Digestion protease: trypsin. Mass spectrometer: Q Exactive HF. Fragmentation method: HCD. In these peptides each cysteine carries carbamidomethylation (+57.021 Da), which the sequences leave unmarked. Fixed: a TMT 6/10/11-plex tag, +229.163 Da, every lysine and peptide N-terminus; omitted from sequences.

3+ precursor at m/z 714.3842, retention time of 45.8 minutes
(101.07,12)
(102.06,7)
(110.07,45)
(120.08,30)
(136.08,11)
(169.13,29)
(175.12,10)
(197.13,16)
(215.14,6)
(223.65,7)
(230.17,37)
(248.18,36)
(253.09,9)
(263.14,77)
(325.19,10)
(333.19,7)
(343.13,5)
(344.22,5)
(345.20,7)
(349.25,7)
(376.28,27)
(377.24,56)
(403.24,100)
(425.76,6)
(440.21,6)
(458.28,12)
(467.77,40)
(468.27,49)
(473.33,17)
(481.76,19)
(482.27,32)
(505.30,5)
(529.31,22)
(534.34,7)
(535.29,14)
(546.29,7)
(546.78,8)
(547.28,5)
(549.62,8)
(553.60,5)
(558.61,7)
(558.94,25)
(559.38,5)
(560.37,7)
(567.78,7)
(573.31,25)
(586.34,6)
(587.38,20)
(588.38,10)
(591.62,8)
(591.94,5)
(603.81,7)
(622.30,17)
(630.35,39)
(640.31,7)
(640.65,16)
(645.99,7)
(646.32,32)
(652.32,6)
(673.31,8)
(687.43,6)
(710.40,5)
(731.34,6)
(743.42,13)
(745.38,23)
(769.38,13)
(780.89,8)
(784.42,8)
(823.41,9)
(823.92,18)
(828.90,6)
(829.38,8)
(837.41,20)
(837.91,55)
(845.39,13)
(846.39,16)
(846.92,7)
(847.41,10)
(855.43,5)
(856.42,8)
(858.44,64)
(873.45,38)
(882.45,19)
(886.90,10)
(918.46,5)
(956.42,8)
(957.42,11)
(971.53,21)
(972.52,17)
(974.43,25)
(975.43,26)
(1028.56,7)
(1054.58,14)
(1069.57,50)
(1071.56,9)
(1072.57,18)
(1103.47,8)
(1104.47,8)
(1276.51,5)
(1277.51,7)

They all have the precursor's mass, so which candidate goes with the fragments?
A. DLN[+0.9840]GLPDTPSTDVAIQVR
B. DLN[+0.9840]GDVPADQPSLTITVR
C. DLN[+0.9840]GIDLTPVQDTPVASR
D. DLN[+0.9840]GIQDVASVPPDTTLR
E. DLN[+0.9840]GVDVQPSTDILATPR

C (DLN[+0.9840]GIDLTPVQDTPVASR).

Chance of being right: 99%
Identified fragments: 175.12 [y1], 333.19 [y3], 529.31 [y5], 745.38 [y7], 873.45 [y8], 972.52 [y9], 1069.57 [y10], 535.29 [y10^2], 345.20 [b1], 458.28 [b2], 573.31 [b3], 743.42 [b5], 858.44 [b6], 971.53 [b7], 1072.57 [b8], 855.43 [y8-H2O], 856.42 [y8-NH3], 325.19 [int(PVQ)], 440.21 [int(PVQD)], 101.07 [Imm-Q], 230.17 [whole tag]